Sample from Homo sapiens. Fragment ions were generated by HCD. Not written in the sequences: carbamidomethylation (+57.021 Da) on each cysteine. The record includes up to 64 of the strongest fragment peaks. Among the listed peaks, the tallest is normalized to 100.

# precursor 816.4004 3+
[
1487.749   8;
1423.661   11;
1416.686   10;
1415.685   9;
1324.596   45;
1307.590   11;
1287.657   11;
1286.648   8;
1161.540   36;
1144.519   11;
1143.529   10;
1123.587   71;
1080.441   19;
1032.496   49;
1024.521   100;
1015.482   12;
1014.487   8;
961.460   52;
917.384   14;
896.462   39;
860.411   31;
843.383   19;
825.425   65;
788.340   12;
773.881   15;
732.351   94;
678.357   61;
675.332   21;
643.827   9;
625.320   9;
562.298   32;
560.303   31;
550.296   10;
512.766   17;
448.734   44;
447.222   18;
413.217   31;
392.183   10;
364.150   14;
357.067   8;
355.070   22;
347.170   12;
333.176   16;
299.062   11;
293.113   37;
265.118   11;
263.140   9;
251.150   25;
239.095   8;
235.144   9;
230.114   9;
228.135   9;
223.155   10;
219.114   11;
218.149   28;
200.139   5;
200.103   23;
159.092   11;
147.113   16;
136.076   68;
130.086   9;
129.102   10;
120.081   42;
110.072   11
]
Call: HLLGEGAFAQVYEATQGDLNDAK
Certainty: almost certain, 99%
Modified residues: none; Calculated mass: 2446.1765 Da; Explained intensity: 89%; Bond coverage: 18 of 22; Protein: Mitotic checkpoint serine/threonine-protein kinase BUB1 (BUB1, O43683); Organism: Homo sapiens; Order not fixed by the main ion series: H1-L2, L3-E5, G6-A7
Labelled peaks:
ion	m/z
y1 +K	147.113
y2 +A	218.149
y3 +D	333.176
y4 +N	447.222
y5 +L	560.303
y6 +D	675.332
y7 +G	732.351
y8 +Q	860.411
y9 +T	961.460
y10 +A	1032.496
y11 +E	1161.540
y12 +Y	1324.596
y13 +V	1423.661
b2 +HL	251.150
b5 +LGE	550.296
b7 +GA	678.357
b8 +F	825.425
b8++	413.217
b9 +A	896.462
b9++	448.734
b10 +Q	1024.521
b10++	512.766
b11 +V	1123.587
b11++	562.298
b12 +Y	1286.648
b12++	643.827
b13 +E	1415.685
y1-H2O	129.102
y1-NH3	130.086
y2-H2O	200.139
y8-NH3	843.383
y10-H2O	1014.487
y11-H2O	1143.529
y11-NH3	1144.519
a2	223.155
internal AQ	200.103
internal AF	219.114
internal QV	228.135
internal TQ	230.114
internal VY-CO	235.144
internal VY	263.140
internal YE-CO	265.118
internal YE	293.113
internal FAQ	347.170
internal YEA	364.150
internal VYE	392.183
imm(H)	110.072
imm(F)	120.081
imm(Y)	136.076
b12 M+1	1287.657
b13 M+1	1416.686